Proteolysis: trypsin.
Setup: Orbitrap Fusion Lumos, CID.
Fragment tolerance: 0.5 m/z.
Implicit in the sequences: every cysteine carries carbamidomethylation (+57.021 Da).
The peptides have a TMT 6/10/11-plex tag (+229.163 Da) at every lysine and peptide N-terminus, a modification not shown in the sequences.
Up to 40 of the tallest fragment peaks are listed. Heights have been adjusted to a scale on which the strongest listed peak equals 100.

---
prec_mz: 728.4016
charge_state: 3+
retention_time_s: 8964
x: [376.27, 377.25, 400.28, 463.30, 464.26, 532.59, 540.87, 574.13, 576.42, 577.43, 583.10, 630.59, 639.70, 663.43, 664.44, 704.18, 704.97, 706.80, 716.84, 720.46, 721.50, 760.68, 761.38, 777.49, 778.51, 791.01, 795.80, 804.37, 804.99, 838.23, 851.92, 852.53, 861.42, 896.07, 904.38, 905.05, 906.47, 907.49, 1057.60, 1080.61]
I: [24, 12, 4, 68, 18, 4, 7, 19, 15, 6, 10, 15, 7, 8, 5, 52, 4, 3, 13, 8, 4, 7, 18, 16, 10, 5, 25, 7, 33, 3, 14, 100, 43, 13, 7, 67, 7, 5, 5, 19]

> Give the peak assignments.
y1 (376.27); y2 (463.30); y3 (576.42); y4 (663.43); y5 (720.46); y6 (777.49); y7 (906.47); b7^2 (583.10); b9^2 (704.18); b11^2 (761.38); b12^2 (804.37); b13^2 (861.42); b14^2 (904.38); b8-H2O^2 (630.59); b13-H2O^2 (851.92); y2+i (464.26); y3+i (577.43); y4+i (664.44); y5+i (721.50); y6+i (778.51); y7+i (907.49)

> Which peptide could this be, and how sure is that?
SHIYFWTLEGGSLSK (high)

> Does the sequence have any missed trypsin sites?
None were missed.

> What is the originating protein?
Echinoderm microtubule-associated protein-like 2 (EML2, O95834), residues 227 to 241.

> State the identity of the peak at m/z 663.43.
The peak at m/z 663.43 belongs to y4, i.e. the last 4 residues (SLSK), charge 1+.